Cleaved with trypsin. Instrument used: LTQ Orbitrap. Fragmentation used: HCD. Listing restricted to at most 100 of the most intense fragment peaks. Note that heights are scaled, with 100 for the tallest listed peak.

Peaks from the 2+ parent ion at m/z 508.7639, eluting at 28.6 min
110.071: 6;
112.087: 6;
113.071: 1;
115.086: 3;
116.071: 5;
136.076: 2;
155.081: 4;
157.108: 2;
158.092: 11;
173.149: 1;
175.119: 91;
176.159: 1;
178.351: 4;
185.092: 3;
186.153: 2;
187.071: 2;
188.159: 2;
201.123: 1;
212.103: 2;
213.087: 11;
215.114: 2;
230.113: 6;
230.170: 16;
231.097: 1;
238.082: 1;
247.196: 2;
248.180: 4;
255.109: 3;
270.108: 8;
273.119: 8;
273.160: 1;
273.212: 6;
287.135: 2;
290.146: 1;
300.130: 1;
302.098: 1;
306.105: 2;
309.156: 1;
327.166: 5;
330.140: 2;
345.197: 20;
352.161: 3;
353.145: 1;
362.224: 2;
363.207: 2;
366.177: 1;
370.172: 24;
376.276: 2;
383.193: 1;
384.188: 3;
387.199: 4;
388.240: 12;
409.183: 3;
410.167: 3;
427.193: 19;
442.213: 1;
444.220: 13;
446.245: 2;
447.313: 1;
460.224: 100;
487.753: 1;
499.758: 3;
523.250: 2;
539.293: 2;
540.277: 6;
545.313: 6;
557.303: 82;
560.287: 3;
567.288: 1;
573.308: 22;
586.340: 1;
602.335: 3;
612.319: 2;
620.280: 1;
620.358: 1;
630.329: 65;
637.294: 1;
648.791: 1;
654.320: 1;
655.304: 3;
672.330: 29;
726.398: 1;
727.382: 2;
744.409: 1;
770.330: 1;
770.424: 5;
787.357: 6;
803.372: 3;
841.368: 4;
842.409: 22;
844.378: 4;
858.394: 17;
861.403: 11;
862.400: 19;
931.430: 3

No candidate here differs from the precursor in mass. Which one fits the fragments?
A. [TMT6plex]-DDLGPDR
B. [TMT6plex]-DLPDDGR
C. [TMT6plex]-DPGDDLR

A fits best.

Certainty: 0.99
Annotation: 175.119 y1, 290.146 y2, 387.199 y3, 444.220 y4, 557.303 y5, 672.330 y6, 345.197 b1, 460.224 b2, 573.308 b3, 630.329 b4, 727.382 b5, 842.409 b6, 157.108 y1-H2O, 158.092 y1-NH3, 273.119 y2-NH3, 370.172 y3-NH3, 427.193 y4-NH3, 539.293 y5-H2O, 540.277 y5-NH3, 654.320 y6-H2O, 655.304 y6-NH3, 442.213 b2-H2O, 612.319 b4-H2O, 545.313 a3, 602.335 a4, 499.758 p-H2O++, 155.081 int(GP), 185.092 int(PD-CO), 213.087 int(PD), 270.108 int(GPD), 383.193 int(DLGP), 112.087 Imm-R-NH3, 230.170 cleaved tag